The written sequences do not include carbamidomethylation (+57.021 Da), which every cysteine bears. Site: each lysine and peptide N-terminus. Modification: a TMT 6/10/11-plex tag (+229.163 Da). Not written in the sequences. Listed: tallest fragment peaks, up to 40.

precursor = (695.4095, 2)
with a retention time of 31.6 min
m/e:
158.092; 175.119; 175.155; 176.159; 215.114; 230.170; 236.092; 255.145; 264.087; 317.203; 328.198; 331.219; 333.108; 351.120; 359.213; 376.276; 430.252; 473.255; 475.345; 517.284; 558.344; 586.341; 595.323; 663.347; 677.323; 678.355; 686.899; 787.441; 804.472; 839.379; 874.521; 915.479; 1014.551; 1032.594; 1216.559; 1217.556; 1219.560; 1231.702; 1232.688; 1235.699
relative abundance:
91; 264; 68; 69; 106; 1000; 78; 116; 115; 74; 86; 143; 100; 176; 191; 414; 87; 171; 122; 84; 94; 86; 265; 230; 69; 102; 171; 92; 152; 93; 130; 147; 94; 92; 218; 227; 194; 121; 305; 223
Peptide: ENLSNQVK
Conf.: near certain
Molecular formula: C54[13C]8H106N14[15N]2O19
Calculated monoisotopic mass: 1388.8029 Da
Precursor error: +1.1 ppm
Share of listed intensity explained: 42%
Bond coverage: 5 of 7
Source protein: Nuclear protein MDM1 (Mdm1, Q9D067)
Residues: 331-338
Species: Mus musculus
Measured neutral mass: 1388.804 Da
Order not fixed by the main ion series: S4-Q6
Fragment assignments:
- 230.170: tag ion
- 331.219: a1
- 359.213: b1
- 376.276: y1
- 473.255: b2
- 475.345: y2
- 558.344: a3
- 586.341: b3
- 686.899: parent-NH3++
- 804.472: y5
- 915.479: b6
- 1014.551: b7

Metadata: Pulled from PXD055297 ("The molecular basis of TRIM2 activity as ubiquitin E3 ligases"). Organisms in this study: Homo sapiens and Mus musculus. The sample: method: TMT isobaric labelling, high pH reversed-phase fractionation, nanoLC-MS/MS DDA; fraction: fraction 10. The proteins were cleaved with trypsin. Fragmented using HCD.